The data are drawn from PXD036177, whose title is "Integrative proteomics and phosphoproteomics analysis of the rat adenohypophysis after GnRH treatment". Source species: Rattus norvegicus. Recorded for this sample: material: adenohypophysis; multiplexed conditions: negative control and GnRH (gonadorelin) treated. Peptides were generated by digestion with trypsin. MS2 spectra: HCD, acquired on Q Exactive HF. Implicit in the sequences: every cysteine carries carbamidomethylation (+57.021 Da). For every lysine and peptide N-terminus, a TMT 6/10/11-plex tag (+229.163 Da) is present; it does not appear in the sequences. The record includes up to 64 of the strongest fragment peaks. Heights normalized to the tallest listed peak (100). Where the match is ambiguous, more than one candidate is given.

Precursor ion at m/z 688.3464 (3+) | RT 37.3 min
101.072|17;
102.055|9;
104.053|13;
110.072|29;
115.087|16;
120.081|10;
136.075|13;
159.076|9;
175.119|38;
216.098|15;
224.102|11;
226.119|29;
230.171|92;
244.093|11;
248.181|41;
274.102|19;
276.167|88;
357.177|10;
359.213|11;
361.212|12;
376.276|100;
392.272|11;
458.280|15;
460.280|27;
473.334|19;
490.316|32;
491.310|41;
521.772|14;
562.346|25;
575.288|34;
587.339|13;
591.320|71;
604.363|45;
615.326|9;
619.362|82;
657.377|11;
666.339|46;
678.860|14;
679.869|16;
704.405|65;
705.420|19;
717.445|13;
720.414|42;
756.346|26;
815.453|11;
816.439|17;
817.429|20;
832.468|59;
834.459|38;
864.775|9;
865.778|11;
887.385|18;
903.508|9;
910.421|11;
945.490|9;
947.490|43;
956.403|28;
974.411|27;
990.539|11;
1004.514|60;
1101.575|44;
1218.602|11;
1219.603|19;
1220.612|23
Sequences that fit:
- M(ox)YTDMSVSADLNNK: medium
- MYTDM(ox)SVSADLNNK: very low
Measured neutral mass: 2062.017 Da
Fragment annotation for the first candidate: 376.276 [y1]; 230.171 [cleaved tag]; 832.468 [y5]; 604.363 [y3]; 490.316 [y2]; 956.403 [b6-H2O]; 974.411 [b6]; 756.346 [b4]; 274.102 [int(SAD)]; 887.385 [b5]; 136.075 [imm(Y)]; 717.445 [y4]; 104.053 [imm(M)]; 587.339 [y3-NH3]; 815.453 [y5-NH3]; 910.421 [b6-CH4SO]; 990.539 [y7]; 903.508 [y6]